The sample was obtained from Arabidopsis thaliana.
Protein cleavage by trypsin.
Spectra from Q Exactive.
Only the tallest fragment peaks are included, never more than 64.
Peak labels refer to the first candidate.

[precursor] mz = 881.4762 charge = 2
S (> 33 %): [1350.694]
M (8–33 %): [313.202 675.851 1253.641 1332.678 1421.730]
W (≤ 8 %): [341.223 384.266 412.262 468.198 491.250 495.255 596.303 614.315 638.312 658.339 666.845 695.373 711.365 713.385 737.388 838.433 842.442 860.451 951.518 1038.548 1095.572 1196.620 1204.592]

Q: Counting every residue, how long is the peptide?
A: The peptide is 18 residues long.

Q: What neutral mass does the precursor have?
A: Result 1760.938 Da; calc: (m/z − 1.00728) × 2.

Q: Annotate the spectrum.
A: 491.250 -> y4, 638.312 -> y5 +F, 737.388 -> y6 +V, 838.433 -> y7 +T, 951.518 -> y8 +L, 1038.548 -> y9 +S, 1095.572 -> y10 +G, 1196.620 -> y11 +T, 1253.641 -> y12 +G, 1350.694 -> y13 +P, 675.851 -> y13^2, 1421.730 -> y14 +A, 711.365 -> y14^2, 341.223 -> b4, 412.262 -> b5 +A, 1332.678 -> y13-H2O, 666.845 -> y13-H2O^2

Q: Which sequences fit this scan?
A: VAGLAPGTGSLTVFTNEK
How sure: secure

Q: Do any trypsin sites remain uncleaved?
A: No missed sites.

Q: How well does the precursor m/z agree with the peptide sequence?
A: Error +4.0 ppm vs. calculated m/z 881.4727.